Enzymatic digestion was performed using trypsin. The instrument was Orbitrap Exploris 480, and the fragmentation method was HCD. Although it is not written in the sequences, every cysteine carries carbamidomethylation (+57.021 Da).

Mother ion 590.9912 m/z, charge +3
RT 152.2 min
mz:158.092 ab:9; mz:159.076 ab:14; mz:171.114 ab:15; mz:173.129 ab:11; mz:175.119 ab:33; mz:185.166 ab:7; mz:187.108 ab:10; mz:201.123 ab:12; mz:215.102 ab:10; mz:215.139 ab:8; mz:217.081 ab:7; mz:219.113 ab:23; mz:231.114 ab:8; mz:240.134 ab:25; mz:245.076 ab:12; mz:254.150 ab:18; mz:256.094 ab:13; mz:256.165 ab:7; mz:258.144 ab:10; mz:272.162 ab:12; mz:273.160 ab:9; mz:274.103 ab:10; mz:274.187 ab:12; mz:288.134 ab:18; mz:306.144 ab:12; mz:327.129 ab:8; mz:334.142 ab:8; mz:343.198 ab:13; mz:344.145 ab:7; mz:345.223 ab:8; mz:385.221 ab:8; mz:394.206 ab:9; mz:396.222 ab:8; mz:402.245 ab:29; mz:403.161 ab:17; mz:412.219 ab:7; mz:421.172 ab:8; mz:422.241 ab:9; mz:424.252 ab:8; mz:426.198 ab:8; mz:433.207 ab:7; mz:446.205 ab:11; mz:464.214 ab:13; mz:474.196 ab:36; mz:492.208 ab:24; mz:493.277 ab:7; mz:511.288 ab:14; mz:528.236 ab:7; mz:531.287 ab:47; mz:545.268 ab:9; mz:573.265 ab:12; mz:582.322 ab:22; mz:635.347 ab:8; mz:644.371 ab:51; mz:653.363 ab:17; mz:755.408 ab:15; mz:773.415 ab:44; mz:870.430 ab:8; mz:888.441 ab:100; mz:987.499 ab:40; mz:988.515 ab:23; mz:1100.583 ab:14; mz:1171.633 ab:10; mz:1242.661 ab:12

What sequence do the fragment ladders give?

The precursor's neutral mass is 1769.952 Da, given m/z 590.9912 and charge 3+.

The y series goes from the C-terminus, and its starting value is water plus a proton (19.018):
y1 175.119: +156.101 = R
y2 274.187: +99.068 = V
y3 402.245: +128.058 = Q
y4 531.287: +129.042 = E
y5 644.371: +113.084 = L/I
y6 773.415: +129.044 = E
y7 888.441: +115.026 = D
y8 987.499: +99.058 = V
y9 1100.583: +113.084 = L/I
y10 1171.633: +71.050 = A
y11 1242.661: +71.028 = A
Difference between MH+ and the last y ion: 528.30 = a gap (residues unknown)

b fragments, read from the N-terminus, starting with one proton (1.007):
b2 159.076: +158.069 = a mass that would fit A + S, or G + T
b3 258.144: +99.068 = V

From b 258.144, y 1242.661 and the neutral mass: 271.16 = a gap (residues unknown)

Putting the steps together: <158.069>V<271.16>AALVDELEQVR. This is not a full sequence. Any L could be I.

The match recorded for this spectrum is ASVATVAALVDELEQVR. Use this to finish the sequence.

- AS: calculated 158.069, observed 158.069
- ATV: calculated 271.153, observed 271.16
Whole peptide: calculated 1769.952 Da, measured 1769.952.

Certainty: confident, 99%
Peaks accounted for: y1-NH3 = 158.092; b2 = 159.076; internal VA = 171.114; internal TV-CO = 173.129; y1 = 175.119; internal SV = 187.108; internal TV = 201.123; internal VD = 215.102; internal DE-CO = 217.081; b3-H2O = 240.134; internal DE = 245.076; internal VAT-H2O = 254.150; internal AAL = 256.165; b3 = 258.144; internal VAT = 272.162; y2 = 274.187; internal ATVA = 343.198; internal VDE = 344.145; y3-NH3 = 385.221; y3 = 402.245; b5-H2O = 412.219; b6-H2O = 511.288; y4 = 531.287; b7-H2O = 582.322; y5 = 644.371; b8-H2O = 653.363; y6-H2O = 755.408; y6 = 773.415; y7-H2O = 870.430; y7 = 888.441; y8 = 987.499; y9 = 1100.583; y10 = 1171.633; y11 = 1242.661